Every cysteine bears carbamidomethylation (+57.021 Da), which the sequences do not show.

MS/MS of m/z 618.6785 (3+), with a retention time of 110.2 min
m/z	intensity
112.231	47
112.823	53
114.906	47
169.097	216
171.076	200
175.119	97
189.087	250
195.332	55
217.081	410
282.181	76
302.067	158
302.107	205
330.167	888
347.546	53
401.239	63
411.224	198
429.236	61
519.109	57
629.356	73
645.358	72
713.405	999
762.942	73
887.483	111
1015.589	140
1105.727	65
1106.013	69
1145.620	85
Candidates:
- TDLVPALEKEIEIVER (0.99)
Formula: C82H140N20O28
Error: -0.5 ppm
Share of listed intensity explained: 77%
Bonds covered: 8 of 15
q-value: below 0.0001
Protein match: Aspartyl-tRNA amidotransferase (BSQ49_06545, A0A3Q8C9J4)
Organism: Liquorilactobacillus hordei
Neutral mass: 1853.014 Da
Fragment ions:
169.097 → internal-PA
175.119 → y1
189.087 → a2
217.081 → b2
282.181 → internal-PAL
330.167 → b3
401.239 → a4
411.224 → b4-H2O
429.236 → b4
629.356 → y10²⁺
645.358 → y5
713.405 → y12²⁺
762.942 → y13²⁺
887.483 → y7
1015.589 → y8

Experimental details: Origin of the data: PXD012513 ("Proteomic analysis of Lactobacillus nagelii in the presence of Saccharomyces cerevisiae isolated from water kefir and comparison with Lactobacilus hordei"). Sample details: organism: Liquorilactobacillus hordei; strain: TMW 1.1822; material: whole culture cells; treatment: none (single culture); time: 10 hour; medium: water kefir medium. Digestion enzyme: trypsin. Mass spectrometer: Q Exactive HF. Fragmentation method: HCD.